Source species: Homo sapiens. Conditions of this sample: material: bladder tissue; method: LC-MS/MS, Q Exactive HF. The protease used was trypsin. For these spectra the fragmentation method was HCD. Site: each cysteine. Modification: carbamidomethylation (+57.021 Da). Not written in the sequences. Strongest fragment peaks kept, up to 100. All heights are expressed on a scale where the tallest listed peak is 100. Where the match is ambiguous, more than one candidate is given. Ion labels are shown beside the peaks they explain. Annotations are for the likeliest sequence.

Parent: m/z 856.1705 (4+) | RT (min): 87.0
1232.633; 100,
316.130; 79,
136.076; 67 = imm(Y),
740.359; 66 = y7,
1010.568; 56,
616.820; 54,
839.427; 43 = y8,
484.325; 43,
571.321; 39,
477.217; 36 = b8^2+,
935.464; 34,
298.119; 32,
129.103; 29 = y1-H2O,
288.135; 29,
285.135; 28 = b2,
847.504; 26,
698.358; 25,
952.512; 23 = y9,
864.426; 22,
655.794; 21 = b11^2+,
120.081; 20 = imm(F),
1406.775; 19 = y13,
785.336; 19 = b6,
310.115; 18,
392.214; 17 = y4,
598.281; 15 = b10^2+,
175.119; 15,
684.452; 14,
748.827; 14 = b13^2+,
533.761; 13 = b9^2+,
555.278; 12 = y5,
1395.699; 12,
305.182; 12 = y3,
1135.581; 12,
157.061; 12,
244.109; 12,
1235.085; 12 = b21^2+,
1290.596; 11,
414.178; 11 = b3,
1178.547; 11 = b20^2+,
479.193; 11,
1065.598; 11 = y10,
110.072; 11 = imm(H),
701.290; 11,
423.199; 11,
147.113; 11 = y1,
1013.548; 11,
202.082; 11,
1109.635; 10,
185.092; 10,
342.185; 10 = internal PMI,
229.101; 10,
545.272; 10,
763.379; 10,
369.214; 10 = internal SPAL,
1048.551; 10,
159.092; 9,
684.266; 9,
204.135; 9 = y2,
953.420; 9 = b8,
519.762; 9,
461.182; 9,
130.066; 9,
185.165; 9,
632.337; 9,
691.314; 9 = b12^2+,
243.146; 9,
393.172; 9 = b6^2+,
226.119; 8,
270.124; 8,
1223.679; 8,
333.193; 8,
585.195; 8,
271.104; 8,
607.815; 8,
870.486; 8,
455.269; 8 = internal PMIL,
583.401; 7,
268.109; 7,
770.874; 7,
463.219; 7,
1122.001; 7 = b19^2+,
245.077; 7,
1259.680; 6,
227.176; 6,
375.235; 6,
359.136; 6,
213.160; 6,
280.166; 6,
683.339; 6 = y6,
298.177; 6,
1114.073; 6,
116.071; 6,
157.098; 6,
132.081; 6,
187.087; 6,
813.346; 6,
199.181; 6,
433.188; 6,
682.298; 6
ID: FHEFHSPALEDADFENKPMILLVGQYSTGK at M+1
Assignment confidence: 0.90
PTMs: none | Elemental formula: C156H230N38O47S | Intensity explained: 37% | Bond coverage: 21 of 29 | From protein: EH domain-containing protein 4 (EHD4, Q9H223) | Position in protein: 45-74 | Organism: Homo sapiens | Observed mass: 3420.653 Da (M+1 peak)